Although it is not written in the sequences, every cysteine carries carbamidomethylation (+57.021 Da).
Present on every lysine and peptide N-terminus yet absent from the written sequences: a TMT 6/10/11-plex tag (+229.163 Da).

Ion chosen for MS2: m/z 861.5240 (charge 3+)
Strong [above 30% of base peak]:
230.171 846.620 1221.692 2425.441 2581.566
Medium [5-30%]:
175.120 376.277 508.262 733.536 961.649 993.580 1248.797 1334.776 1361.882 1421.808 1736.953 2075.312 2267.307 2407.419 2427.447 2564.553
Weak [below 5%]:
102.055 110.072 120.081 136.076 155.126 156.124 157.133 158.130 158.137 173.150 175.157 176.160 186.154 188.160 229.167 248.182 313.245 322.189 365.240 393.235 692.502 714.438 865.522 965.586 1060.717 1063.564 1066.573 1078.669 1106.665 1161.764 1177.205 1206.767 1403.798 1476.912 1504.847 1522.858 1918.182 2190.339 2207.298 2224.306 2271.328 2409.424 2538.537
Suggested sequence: YDKQIDLSTVDLKK
Estimated confidence: 99%
Competing matches: none
Modifications: only the fixed ones | Chemical formula: C106[13C]16H204N22[15N]4O33 | Calculated mass: 2581.5502 Da | Precursor error: -0.0 ppm | Share of listed intensity explained: 52% | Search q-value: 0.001 | From protein: Mesencephalic astrocyte-derived neurotrophic factor (MANF, P55145) | Protein's organism: Homo sapiens | Neutral mass: 2581.550 Da | Stretches of unproven order: none
Marked peaks:
136.076 imm Y
230.171 tag ion
365.240 a1
376.277 y1
393.235 b1
508.262 b2
714.438 internal DKQI
733.536 y2
846.620 y3
865.522 b3
961.649 y4
965.586 a4
993.580 b4
1060.717 y5
1078.669 a5
1106.665 b5
1161.764 y6
1221.692 b6
1248.797 y7
1334.776 b7
1361.882 y8
1403.798 b8-18
1421.808 b8
1476.912 y9
1504.847 b9-18
1522.858 b9
1736.953 b11
2075.312 y12
2190.339 y13
2207.298 b13

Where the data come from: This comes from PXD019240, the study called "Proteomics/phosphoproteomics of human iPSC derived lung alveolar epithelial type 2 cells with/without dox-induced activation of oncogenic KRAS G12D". Species: Homo sapiens. Experimental condition: strain: iPSC line with NKX2-1 GFP and SFTPC tdTomato reporters; material: iPSC-derived alveolar epithelial type 2 cells; genotype: doxycycline-inducible KRAS G12D in AAVS1; extract: whole proteome; tmt mix: doxycycline vs vehicle. Protein digestion was performed with trypsin. The instrument in this experiment was Q Exactive HF-X. Processing: isotope clusters collapsed and converted to charge 1; other peaks left as measured.